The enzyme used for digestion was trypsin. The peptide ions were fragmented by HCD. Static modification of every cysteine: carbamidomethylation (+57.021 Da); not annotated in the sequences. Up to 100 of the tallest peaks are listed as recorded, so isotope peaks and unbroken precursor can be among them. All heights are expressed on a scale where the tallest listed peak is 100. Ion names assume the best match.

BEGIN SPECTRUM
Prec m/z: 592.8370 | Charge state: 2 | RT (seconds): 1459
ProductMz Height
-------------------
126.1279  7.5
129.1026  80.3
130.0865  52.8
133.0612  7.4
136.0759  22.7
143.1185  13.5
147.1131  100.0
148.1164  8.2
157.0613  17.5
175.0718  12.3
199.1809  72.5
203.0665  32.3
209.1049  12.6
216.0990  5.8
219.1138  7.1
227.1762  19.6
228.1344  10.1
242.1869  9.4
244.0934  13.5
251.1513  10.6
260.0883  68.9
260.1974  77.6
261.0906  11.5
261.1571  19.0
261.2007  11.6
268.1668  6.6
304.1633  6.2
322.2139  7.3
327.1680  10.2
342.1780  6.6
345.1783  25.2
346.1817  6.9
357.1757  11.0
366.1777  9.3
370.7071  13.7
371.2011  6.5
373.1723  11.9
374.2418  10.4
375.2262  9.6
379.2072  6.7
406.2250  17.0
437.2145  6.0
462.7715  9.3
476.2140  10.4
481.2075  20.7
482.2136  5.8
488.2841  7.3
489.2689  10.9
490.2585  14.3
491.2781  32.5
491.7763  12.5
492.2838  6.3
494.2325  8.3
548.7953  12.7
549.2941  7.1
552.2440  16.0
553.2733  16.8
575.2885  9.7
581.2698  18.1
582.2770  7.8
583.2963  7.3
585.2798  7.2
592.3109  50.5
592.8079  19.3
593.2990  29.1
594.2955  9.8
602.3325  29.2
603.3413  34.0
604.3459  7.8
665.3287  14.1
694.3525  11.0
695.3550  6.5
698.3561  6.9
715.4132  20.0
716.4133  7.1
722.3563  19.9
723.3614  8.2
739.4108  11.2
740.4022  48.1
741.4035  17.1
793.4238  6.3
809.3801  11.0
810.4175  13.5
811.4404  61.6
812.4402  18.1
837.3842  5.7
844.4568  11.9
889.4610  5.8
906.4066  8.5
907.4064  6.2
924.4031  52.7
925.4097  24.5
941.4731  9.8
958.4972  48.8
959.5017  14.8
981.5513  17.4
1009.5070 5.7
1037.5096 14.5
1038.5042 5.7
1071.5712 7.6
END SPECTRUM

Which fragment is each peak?
129.1026 y1-18, 130.0865 y1-17, 147.1131 y1, 148.1164 y1 13C, 199.1809 a2, 227.1762 b2, 261.1571 y2, 342.1780 int INN, 357.1757 int LNE, 374.2418 y3, 488.2841 y4, 602.3325 y5, 715.4132 y6, 716.4133 y6 13C, 793.4238 b7-18, 811.4404 b7, 812.4402 b7 13C, 844.4568 y7, 941.4731 y8-17, 958.4972 y8, 959.5017 y8 13C

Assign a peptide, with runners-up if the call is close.
LLNEINNINK (prob. 99%)

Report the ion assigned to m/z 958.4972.
m/z 958.4972 represents y8, namely the last 8 residues (NEINNINK), charge 1+.

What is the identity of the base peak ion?
The m/z 147.1131 peak is y1, meaning the last residue (K), charge 1+.

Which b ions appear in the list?
b2 and b7.

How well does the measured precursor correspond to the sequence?
Using the theoretical m/z of 592.8353, one obtains an error of +2.8 ppm.